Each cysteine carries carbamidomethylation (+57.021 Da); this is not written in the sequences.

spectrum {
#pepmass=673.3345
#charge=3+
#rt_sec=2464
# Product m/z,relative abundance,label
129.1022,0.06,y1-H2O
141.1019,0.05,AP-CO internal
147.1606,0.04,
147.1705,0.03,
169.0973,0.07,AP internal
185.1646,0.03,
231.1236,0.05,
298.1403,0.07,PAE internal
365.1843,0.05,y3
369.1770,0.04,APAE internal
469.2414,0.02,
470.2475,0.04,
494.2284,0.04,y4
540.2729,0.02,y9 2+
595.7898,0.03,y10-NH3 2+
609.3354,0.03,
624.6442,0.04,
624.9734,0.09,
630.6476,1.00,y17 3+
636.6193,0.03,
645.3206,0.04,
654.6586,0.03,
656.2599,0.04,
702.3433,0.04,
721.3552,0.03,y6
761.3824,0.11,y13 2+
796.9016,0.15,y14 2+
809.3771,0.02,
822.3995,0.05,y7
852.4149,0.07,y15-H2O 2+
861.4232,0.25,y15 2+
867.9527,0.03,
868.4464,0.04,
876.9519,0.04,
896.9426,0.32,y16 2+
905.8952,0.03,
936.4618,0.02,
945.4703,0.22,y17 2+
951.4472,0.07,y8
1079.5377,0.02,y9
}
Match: GAPAEAGKEQKETNIESMK
Probability: 0.99
Molecular formula: C83H140N24O32S
Mass error: +1.5 ppm
Bonds covered: 11 of 18
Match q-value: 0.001
Source protein: DNA (cytosine-5)-methyltransferase 3A (DNMT3A, Q9Y6K1)
Protein's organism: Homo sapiens
Residues the ladder does not order: G1-A2, G7-Q10, N14-I15, S17-K19

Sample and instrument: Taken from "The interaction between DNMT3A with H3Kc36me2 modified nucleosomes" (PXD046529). Sample from Homo sapiens. DNMT3A1(1-427):H3Kc36me2 nucleosome complex cross-linked with EDC/sulfo-NHS, high-MW SDS-PAGE bands excised, trypsin digested, StageTip desalted; EASY-Spray 50 cm C18 nanoLC, Orbitrap Fusion Lumos, DDA, HCD, high/high acquisition. Recorded for this sample: material: recombinant DNMT3A1 (1-427) in complex with H3Kc36me2 nucleosomes; treatment: EDC/sulfo-NHS cross-linking; extract: gel bands above DNMT3A1 1-427, tryptic digest. Protein cleavage by trypsin. The peptides were measured on Orbitrap Fusion Lumos.